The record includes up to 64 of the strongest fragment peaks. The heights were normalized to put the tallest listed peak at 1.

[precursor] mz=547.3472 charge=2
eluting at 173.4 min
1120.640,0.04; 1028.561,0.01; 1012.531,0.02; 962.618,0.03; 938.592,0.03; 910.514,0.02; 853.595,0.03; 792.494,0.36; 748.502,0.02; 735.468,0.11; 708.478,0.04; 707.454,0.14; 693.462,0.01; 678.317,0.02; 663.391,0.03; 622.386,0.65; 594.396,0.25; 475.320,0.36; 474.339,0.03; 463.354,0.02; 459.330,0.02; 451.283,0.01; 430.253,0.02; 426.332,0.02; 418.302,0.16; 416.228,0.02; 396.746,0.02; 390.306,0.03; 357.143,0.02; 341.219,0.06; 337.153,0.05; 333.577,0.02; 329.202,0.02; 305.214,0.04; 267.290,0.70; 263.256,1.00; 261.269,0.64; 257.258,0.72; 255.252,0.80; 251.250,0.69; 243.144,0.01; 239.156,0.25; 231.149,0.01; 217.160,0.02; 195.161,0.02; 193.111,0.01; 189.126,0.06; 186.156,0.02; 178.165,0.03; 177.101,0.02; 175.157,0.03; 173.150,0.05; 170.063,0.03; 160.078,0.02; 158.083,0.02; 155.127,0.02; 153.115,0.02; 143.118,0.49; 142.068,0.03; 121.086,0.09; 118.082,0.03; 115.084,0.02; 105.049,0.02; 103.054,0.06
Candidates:
1) [TMTpro]-IGFLGLGL	tentative
2) [TMTpro]-IGFIGLGL	tentative
Leucine and isoleucine cannot be told apart here.
Observed mass: 1092.680 Da
Annotated peaks, assuming the first:
- 189.126: y2
- 305.214: tag ion
- 341.219: y4-H2O
- 390.306: a1
- 418.302: b1
- 475.320: b2
- 594.396: a3
- 622.386: b3
- 735.468: b4
- 792.494: b5
- 962.618: b7

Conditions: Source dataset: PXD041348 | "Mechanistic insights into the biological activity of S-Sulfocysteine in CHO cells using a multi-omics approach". Species sampled: Cricetulus griseus. Sample conditions: run type: fraction series; strain: CHO-K1 GS; material: cells; extract: tryptic peptides, high pH reversed-phase fraction; fraction: fraction 4. Protease used: trypsin. The data come from timsTOF Pro.